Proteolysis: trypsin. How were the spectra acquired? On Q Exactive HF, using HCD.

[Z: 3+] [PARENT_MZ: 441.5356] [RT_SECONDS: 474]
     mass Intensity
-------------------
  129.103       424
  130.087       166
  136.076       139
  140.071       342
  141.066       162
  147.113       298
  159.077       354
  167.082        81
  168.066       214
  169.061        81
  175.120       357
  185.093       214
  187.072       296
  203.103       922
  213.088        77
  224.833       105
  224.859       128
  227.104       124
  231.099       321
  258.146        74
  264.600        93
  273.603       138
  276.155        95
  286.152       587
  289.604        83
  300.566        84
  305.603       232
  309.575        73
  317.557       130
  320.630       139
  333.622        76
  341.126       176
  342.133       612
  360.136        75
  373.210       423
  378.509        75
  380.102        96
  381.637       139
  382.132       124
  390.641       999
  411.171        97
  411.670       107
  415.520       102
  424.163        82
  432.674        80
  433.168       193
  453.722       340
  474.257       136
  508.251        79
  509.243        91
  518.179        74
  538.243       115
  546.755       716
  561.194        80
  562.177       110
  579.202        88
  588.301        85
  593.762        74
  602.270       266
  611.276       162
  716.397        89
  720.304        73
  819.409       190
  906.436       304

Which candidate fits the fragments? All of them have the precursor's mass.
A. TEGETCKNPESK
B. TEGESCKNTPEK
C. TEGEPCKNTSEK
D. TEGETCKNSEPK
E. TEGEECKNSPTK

TEGESCKNTPEK, option B. Matched b and y fragment ions: 6 for A, 12 for B, 7 for C, 7 for D and 6 for E.

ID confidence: 99%
Labelled peaks:
mz,ion
203.10,a2
546.76,y10^2
129.10,y1-H2O
373.21,y3
453.72,y8^2
231.10,b2
906.44,y8
147.11,y1
602.27,y11-H2O^2
819.41,y7
130.09,y1-NH3
611.28,y11^2
474.26,y4
538.24,y10-NH3^2
276.16,y2
509.24,y9-H2O^2
716.40,y6
588.30,y5
213.09,b2-H2O
258.15,y2-H2O